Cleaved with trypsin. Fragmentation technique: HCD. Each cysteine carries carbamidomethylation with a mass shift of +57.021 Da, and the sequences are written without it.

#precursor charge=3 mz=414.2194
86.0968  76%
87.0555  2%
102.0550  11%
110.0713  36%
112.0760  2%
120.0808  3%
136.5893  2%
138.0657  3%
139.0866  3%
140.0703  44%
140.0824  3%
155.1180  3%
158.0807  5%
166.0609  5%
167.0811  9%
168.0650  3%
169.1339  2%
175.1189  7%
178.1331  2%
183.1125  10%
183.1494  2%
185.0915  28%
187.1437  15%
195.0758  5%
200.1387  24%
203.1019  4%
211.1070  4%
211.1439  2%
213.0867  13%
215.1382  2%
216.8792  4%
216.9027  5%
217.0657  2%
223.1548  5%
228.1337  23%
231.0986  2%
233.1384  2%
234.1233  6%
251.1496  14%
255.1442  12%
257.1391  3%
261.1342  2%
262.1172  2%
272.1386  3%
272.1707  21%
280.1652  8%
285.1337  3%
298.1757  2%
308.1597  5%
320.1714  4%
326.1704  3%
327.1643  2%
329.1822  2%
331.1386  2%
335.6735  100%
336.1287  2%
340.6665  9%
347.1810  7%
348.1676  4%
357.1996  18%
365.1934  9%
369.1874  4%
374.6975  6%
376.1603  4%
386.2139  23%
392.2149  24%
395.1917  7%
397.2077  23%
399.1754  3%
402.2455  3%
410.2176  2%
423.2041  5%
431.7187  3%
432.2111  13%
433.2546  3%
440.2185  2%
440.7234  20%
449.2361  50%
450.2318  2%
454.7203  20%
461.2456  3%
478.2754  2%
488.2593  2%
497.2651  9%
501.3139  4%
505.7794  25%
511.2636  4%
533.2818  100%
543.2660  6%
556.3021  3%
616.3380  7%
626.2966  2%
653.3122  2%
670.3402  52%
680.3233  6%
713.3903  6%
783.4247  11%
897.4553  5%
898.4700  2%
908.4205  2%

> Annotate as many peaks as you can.
y1 +R: 175.12
y2 +P: 272.17
y2^2+: 136.59
y3 +N: 386.21
y4 +F: 533.28
y5 +H: 670.34
y5^2+: 335.67
y6 +L: 783.42
y6^2+: 392.21
y7^2+ +N: 449.24
y8^2+ +L: 505.78
y9^2+ +T: 556.30
b2 +ET: 231.10
y2-17: 255.14
y3-17: 369.19
y5-17: 653.31
y5-17^2+: 327.16
y7-17^2+: 440.72
y8-17^2+: 497.27
b2-18: 213.09
b3-18: 326.17
a1: 102.06
a2: 203.10
int. TL-28: 187.14
int. LN-28: 200.14
int. TL: 215.14
int. LH-28: 223.15
int. LN: 228.13
int. FN-28: 234.12
int. LH: 251.15
int. HF-28: 257.14
int. FN: 262.12
int. HF: 285.13
int. TLN: 329.18
int. NLH: 365.19
int. HFN: 399.18
int. LNLH: 478.28
immonium L/I: 86.10
immonium N: 87.06
immonium H: 110.07
immonium F: 120.08

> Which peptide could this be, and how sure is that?
ETLNLHFNPR, probability 99%
Likely co-fragmented peptide: LPDVLNR/2 at m/z 413.74, with b2 211.14, y3 402.25, y4 501.31, y5 616.34, y6 713.39